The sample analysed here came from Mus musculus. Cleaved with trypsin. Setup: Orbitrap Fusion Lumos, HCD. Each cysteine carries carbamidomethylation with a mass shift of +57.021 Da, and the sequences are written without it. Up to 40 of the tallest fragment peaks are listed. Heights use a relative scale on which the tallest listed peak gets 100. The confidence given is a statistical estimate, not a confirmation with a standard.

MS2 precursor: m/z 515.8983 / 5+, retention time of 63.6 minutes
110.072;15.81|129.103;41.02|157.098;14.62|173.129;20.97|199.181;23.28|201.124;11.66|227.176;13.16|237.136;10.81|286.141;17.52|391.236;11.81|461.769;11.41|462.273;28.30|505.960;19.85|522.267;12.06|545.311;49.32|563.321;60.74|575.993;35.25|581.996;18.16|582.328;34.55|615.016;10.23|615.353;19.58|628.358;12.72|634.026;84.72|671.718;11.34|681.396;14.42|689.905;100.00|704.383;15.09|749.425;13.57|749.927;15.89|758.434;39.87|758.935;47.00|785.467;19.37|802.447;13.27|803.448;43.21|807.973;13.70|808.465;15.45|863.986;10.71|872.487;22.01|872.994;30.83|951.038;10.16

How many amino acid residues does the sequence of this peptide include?
Number of residues: 23.

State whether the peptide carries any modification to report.
Negative.

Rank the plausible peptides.
  KYVATLGVEVHPLVFHTNRGPIK (99%)

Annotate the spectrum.
785.467 is y7, 461.769 is y8²⁺ +H, 689.905 is y12²⁺, 758.434 is y13²⁺ +H, 505.960 is y13³⁺, 807.973 is y14²⁺ +V, 872.487 is y15²⁺ +E, 581.996 is y15³⁺, 615.016 is y16³⁺ +V, 634.026 is y17³⁺ +G, 671.718 is y18³⁺ +L, 391.236 is b3 +KYV, 462.273 is b4 +A, 563.321 is b5 +T, 129.103 is y1-H2O, 681.396 is y12-NH3²⁺, 749.425 is y13-H2O²⁺, 749.927 is y13-NH3²⁺, 545.311 is b5-H2O, 157.098 is int(GV), 237.136 is int(VH), 286.141 is int(GVE), 110.072 is H immonium, 582.328 is y15³⁺ 13C, 615.353 is y16³⁺ 13C, 758.935 is y13²⁺ 13C, 872.994 is y15²⁺ 13C

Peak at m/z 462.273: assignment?
The signal at m/z 462.273 is annotated b4: the first 4 residues (KYVA), charge 1+.

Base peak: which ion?
Ion y12²⁺ is the peak at m/z 689.905: the last 12 residues (PLVFHTNRGPIK), charge 2+.